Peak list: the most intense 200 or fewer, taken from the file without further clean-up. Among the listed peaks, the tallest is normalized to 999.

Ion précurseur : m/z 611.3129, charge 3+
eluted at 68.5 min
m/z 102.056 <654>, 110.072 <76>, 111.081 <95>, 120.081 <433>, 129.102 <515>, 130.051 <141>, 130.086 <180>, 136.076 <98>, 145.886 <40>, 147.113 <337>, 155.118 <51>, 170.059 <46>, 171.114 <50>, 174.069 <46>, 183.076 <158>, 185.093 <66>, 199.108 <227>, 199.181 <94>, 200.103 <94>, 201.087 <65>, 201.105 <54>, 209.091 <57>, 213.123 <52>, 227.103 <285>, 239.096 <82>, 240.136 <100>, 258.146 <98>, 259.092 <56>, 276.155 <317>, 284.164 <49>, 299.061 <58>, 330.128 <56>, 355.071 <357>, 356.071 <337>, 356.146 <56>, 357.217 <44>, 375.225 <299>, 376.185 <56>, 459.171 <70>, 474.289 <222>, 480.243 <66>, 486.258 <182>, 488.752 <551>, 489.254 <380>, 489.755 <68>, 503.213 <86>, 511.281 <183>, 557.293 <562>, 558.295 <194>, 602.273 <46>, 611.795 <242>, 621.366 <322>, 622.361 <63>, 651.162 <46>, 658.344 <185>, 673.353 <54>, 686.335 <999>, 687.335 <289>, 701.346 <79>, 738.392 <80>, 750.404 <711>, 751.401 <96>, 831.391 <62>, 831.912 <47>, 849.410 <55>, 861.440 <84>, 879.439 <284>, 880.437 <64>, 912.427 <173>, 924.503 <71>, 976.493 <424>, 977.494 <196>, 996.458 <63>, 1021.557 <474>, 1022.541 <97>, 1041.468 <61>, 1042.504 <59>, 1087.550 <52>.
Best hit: [Acetyl]-KKVEEAEPEEFVVEK
Match probability: 90%
Modified residues: acetylation on the N-terminus
Molecular formula: C82H130N18O29
Precursor error: -4.5 ppm
Intensity explained: 51%
Bond coverage: 9 of 14
Protein: Chromobox protein homolog 3 (CBX3, Q13185)
Measured neutral mass: 1830.917 Da
Order taken from the database: K2-E7
Peak assignments:
y1: 147.113
y2: 276.155
y3: 375.225
y4: 474.289
y5: 621.366
y6: 750.404
y7: 879.439
y8: 976.493
y8++: 488.752
b1: 171.114
y1-H2O: 129.102
y1-NH3: 130.086
y2-H2O: 258.146
y3-H2O: 357.217
y7-H2O: 861.440
y8-NH3++: 480.243
y9-H2O: 1087.550
internal-EEA: 330.128
internal-EPE: 356.146
internal-EFV: 376.185
internal-EEAE: 459.171
internal-KVEE: 486.258
internal-PEEF: 503.213
internal-PEEFVV: 701.346
E immonium: 102.056
F immonium: 120.081
y8++ M+1: 489.254
y8++ M+2: 489.755
y6 M+1: 751.401
y7 M+1: 880.437
y8 M+1: 977.494

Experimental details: The sample is from Homo sapiens. Experimental condition: strain: MCF7; material: cell line. Fragmentation was done with HCD.